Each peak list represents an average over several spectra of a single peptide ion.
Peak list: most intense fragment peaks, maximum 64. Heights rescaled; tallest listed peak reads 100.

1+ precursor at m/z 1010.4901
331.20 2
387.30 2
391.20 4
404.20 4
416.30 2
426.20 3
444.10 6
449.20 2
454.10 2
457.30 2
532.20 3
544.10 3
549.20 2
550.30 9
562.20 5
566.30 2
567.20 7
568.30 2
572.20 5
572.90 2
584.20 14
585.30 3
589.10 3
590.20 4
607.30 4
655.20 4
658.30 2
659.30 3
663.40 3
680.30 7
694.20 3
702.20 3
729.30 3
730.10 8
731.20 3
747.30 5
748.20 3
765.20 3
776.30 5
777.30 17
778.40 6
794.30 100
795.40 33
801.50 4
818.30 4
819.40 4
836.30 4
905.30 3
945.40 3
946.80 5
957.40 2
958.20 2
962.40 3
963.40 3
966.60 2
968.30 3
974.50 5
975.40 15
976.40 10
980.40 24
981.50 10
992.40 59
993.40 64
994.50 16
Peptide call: SENLYSAAR (99%)
Mods: none | Cleavages seen: 1 of 8 | Source protein: Glutamate-1-semialdehyde 2,1-aminomutase (hemL, P23893)
Annotation: [(794.30, "y7"), (993.40, "precursor-NH3"), (992.40, "precursor-H2O"), (795.40, "y7 M+1"), (777.30, "y7-NH3"), (778.40, "y7-NH3 M+1")]

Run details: Source organism: Escherichia coli. Peptide fragmentation: CID. Expect fragment mass errors of up to 0.5 m/z.